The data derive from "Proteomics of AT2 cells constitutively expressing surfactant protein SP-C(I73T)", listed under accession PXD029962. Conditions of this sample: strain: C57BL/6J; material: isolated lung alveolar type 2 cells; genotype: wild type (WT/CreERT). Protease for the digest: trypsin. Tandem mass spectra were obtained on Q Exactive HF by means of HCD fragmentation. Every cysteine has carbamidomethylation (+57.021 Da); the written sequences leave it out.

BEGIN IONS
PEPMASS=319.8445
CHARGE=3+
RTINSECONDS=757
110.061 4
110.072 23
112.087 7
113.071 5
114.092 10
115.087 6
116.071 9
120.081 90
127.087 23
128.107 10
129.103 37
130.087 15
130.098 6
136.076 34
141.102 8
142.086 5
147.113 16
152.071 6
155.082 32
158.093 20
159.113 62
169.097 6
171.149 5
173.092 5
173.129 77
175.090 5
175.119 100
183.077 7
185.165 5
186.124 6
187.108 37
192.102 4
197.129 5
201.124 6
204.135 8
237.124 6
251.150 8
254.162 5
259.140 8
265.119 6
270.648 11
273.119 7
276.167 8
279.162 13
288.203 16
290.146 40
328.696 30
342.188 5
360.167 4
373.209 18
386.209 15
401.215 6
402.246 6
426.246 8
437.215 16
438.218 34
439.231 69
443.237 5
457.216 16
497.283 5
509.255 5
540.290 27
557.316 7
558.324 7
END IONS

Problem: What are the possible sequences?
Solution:
- SVDVPRER (fairly high)

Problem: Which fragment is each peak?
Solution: immonium R-NH3 at 112.087 | y1-NH3 at 158.093 | a2 at 159.113 | b2-H2O at 169.097 | y1 at 175.119 | b2 at 187.108 | y4-NH3²⁺ at 270.648 | y4²⁺ at 279.162 | y5²⁺ at 328.696 | y6²⁺ at 386.209 | y3-NH3 at 443.237 | y4-NH3 at 540.290 | y4 at 557.316

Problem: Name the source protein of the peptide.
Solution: Isoamyl acetate-hydrolyzing esterase 1 homolog (Iah1, Q9DB29), residues 120 to 127.

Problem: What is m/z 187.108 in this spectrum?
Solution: Peak m/z 187.108 -> b2: the first 2 residues (SV), charge 1+.

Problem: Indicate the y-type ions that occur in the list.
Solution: y1, y4, y5 and y6.

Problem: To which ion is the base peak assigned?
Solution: The ion y1 accounts for m/z 175.119: the last residue (R), charge 1+.